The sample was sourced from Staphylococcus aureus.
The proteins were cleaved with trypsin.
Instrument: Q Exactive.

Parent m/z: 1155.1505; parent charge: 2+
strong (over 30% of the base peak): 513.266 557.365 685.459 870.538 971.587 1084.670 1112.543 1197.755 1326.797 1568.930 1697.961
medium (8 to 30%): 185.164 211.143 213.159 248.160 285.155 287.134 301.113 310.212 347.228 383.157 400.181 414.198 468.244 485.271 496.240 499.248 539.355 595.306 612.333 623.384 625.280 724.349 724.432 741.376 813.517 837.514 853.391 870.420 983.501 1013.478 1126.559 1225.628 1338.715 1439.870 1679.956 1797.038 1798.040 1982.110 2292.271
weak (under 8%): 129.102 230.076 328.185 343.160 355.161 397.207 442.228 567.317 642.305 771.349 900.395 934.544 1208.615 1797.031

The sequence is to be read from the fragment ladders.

The precursor at m/z 1155.1505, charge 2+, has a neutral mass of 2308.286 Da.

Reading from the C-terminal end, the y series starts at water plus a proton (19.018):
y2 248.160: +229.142 = possibly K + T (order not shown)
y3 347.228: +99.068 = V
y5 557.365: +210.137 = possibly L/I + P (order not shown)
y6 685.459: +128.094 = K
y7 813.517: +128.058 = Q
y8 870.538: +57.021 = G
y9 971.587: +101.049 = T
y10 1084.670: +113.083 = L/I
y11 1197.755: +113.085 = L/I
y12 1326.797: +129.042 = E
y13 1439.870: +113.073 = L/I
y14 1568.930: +129.060 = E
y15 1697.961: +129.031 = E
y16 1797.038: +99.077 = V
y18 1982.110: +185.072 = possibly A + N, or G + Q (order not shown)
Step from the final y ion to the whole peptide (MH+): 327.18 = a gap, left open

b ions, from the N-terminus, starting at a proton (1.007):
b2 213.159: +212.152 = possibly L/I + V (order not shown)
b3 328.185: +115.026 = D
b4 442.228: +114.043 = N
b5 513.266: +71.038 = A
b6 612.333: +99.067 = V
b7 741.376: +129.043 = E
b8 870.420: +129.044 = E
b9 983.501: +113.081 = L/I
b10 1112.543: +129.042 = E
b11 1225.628: +113.085 = L/I
b12 1338.715: +113.087 = L/I

Partial sequence: <gap 212.152>DNAVEELELLTGQK<gap 210.137>V<gap 229.142>. Read L as L or I.

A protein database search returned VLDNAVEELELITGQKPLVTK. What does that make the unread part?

- VL: calculated 212.152, observed 212.152
- PL: calculated 210.137, observed 210.137
- TK: calculated 229.143, observed 229.142
The peptide's calculated mass is 2308.289 Da.

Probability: 99%
What each peak is: 557.365 y5, 971.587 y9, 1084.670 y10, 1326.797 y12, 870.538 y8, 513.266 b5, 1697.961 y15, 1197.755 y11, 1112.543 b10, 685.459 y6, 1568.930 y14, 248.160 y2, 496.240 b5-NH3, 612.333 b6, 414.198 internal LDNA, 1225.628 b11, 1439.870 y13, 595.306 b6-NH3, 870.420 b8, 301.113 internal DNA, 400.181 internal DNAV, 853.391 b8-NH3, 347.228 y3, 741.376 b7, 983.501 b9, 485.271 a5, 1338.715 b12, 310.212 internal PLV, 724.349 b7-NH3, 185.164 a2, 285.155 internal NAV, 1982.110 y18, 1797.038 y16, 813.517 y7, 539.355 y5-H2O, 287.134 internal TGQ, 1679.956 y15-H2O, 213.159 b2, 211.143 internal PL, 328.185 b3, 129.102 y1-H2O, 442.228 b4, 934.544 y17++, 230.076 internal DN, 343.160 internal LDN